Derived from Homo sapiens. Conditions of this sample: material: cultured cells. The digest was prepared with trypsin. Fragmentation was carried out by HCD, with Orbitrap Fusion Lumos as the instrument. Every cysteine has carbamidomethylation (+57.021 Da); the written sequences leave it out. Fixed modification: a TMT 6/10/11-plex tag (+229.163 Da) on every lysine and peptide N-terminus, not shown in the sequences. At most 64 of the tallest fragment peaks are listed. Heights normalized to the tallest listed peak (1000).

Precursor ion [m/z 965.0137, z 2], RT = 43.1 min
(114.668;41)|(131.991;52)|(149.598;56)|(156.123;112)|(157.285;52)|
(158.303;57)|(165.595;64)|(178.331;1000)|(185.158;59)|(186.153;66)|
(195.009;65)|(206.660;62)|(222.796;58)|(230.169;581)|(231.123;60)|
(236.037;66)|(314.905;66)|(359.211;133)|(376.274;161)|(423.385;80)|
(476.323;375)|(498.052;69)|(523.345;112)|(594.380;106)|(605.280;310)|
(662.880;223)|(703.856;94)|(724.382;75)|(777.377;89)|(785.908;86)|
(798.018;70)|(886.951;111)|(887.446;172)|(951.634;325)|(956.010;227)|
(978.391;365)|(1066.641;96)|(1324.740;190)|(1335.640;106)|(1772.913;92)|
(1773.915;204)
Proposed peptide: EMDEEDKAFK
Probability: 0.99
PTMs: only the fixed ones; Molecular formula: C76[13C]12H140N15[15N]3O27S; Precursor mass error: -2.1 ppm; Explained intensity: 49%; Bond coverage: 6 of 9; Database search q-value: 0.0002; From protein: Translation machinery-associated protein 7 (TMA7, Q9Y2S6); Observed mass: 1928.013 Da; Residues the ladder does not order: M2-D3, E4-D6
Fragment ions:
m/z 376.274: y1
m/z 523.345: y2
m/z 594.380: y3
m/z 951.634: y4
m/z 1324.740: y7
m/z 662.880: y7++
m/z 785.908: y9++
m/z 359.211: b1
m/z 605.280: b3
m/z 978.391: b6
m/z 1335.640: b7
m/z 703.856: b8++
m/z 777.377: b9++
m/z 956.010: parent-H2O++
m/z 230.169: cleaved tag